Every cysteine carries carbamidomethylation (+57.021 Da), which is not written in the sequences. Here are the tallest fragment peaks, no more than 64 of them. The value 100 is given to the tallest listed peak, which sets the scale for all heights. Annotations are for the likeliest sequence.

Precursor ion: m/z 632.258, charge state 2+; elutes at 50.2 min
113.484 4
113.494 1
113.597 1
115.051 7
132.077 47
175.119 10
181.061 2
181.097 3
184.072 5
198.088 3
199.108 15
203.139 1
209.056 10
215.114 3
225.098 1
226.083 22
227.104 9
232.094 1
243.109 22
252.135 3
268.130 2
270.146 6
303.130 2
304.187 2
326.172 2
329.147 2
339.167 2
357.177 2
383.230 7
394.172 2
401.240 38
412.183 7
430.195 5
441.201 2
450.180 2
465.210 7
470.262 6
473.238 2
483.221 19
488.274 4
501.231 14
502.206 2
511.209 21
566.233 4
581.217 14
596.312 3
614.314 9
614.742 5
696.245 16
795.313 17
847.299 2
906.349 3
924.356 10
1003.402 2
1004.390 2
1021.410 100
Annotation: y8 at 1021.410 | b2-NH3 at 226.083 | b2 at 243.109 | y8++ at 511.209 | y6 at 795.313 | y5 at 696.245 | PE-CO internal at 199.108 | y4 at 581.217 | y1 at 175.119 | y7 at 924.356 | PE internal at 227.104 | y9-H2O++ at 566.233 | y7-H2O at 906.349 | a2 at 215.114 | y3 at 450.180 | PEV internal at 326.172 | y8-H2O++ at 502.206 | PEVD internal at 441.201 | y8-H2O at 1003.402 | y8-NH3 at 1004.390 | b2-H2O at 225.098
Match: NQPEVDMCDR
Match probability: 99%
Close rivals: none close
PTMs: only the fixed ones; Elemental formula: C48H78N16O20S2; Monoisotopic mass: 1262.5020 Da; Matched intensity: 54%; Bond coverage: 7 of 9; Protein: Ras suppressor protein 1 (RSU1, A0A8V0XHI1); Residues: 16-25; Residues the ladder does not order: N1-Q2, C8-D9

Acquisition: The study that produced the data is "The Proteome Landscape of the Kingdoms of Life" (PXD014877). Sample details: organism: Gallus gallus; fraction: high-pH fraction 7. The proteins were cleaved with trypsin. Spectra were acquired by HCD fragmentation; the instrument was Q Exactive.